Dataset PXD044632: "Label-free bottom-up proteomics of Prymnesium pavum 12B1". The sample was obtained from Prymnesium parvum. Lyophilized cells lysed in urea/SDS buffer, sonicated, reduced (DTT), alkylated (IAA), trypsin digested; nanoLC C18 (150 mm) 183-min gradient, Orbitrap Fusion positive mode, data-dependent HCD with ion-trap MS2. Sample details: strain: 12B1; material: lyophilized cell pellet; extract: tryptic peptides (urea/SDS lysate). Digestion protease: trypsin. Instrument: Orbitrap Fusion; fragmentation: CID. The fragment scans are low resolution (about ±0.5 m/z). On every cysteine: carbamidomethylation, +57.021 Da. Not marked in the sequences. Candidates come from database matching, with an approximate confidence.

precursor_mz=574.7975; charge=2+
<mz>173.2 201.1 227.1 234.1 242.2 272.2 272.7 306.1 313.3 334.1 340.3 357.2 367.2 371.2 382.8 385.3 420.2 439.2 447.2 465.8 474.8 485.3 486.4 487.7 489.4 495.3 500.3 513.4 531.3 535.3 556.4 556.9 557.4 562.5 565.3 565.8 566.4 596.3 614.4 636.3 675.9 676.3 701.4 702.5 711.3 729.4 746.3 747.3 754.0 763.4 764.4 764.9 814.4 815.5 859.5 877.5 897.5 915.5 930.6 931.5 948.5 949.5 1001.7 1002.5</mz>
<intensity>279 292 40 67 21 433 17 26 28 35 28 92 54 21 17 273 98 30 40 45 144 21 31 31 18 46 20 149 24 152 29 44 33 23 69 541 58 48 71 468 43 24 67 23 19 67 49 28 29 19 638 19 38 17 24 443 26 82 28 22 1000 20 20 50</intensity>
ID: SLALQTDWSK
Assignment confidence: secure, 99%
Modified residues: none
Share of listed intensity explained: 85%
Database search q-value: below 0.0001
Annotation:
  173.2 a2
  201.1 b2
  234.1 y2
  272.2 b3
  357.2 a4
  367.2 b4-H2O
  385.3 b4
  420.2 y3
  439.2 y7²⁺
  474.8 y8²⁺
  495.3 b5-H2O
  513.4 b5
  531.3 y9²⁺
  535.3 y4
  565.8 precursor-H2O²⁺
  596.3 b6-H2O
  614.4 b6
  636.3 y5
  701.4 a7
  711.3 b7-H2O
  729.4 b7
  746.3 y6-H2O
  764.4 y6
  859.5 y7-H2O
  877.5 y7
  897.5 b8-H2O
  915.5 b8
  948.5 y8
  949.5 y8 iso1
  1002.5 b9